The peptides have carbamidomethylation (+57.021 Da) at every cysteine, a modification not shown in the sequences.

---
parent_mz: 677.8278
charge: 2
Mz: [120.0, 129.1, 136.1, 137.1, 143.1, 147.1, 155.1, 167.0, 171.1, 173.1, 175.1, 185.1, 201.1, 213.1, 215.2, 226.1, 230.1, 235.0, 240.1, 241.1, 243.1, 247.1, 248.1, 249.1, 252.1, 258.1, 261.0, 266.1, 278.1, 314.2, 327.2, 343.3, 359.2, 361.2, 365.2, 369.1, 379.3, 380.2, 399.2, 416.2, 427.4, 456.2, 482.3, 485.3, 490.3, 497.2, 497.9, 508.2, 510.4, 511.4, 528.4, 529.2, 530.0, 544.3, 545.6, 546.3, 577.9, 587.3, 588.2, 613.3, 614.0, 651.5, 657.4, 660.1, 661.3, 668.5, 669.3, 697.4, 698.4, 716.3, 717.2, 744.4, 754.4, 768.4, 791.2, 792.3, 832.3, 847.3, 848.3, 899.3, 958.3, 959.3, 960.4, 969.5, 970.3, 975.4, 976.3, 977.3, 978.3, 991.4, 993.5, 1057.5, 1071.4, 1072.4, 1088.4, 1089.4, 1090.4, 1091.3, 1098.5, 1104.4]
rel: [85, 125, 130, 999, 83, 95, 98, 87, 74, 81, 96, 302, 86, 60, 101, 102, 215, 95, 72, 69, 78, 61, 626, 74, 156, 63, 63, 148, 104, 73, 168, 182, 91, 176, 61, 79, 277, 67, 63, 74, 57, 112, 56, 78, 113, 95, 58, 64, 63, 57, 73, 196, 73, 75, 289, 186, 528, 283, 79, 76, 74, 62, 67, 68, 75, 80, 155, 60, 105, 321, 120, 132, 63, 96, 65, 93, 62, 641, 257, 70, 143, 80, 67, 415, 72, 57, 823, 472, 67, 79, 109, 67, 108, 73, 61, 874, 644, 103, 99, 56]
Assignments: y1+ +R(+10) 185.1, y3+ +AA 327.2, y4+ +E 456.2, y5+ +M 587.3, y6+ +E 716.3, y7+ +M 847.3, y8+ +E 976.3, y9+ +L 1089.4, y10++ +K(+8) 613.3, b2+ +EK(+8) 266.1, b3+ +L 379.3, b4+ +E 508.2, b6+ +ME 768.4, b7+ +M 899.3, y1-H2O+ 167.0, y8-H2O+ 958.3, b2-H2O+ 248.1, b3-H2O+ 361.2, b4-H2O+ 490.3, y9-H2O+ or a9+ 1071.4, b3+ iso1 380.2, y5+ iso1 588.2, y6+ iso1 717.2, y7+ iso1 848.3, y8+ iso1 977.3, y9+ iso1 1090.4
Proposed sequence: EK(+8)LEMEMEAAR(+10)
Certainty: 99%
Chemical formula: C42[13C]12H93N9[15N]6O20S2
Theoretical neutral mass: 1353.6387 Da
Error: +1.7 ppm
Intensity explained: 46%
From protein: Non-POU domain-containing octamer-binding protein (NONO, Q15233)
Taxon: Homo sapiens
Neutral mass: 1353.641 Da
Order taken from the database: none

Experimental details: Material from Homo sapiens was analysed. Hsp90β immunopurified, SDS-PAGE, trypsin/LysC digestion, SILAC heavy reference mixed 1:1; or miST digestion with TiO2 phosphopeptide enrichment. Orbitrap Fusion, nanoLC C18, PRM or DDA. Run on Orbitrap Fusion. Expect fragment mass errors of up to 0.5 m/z.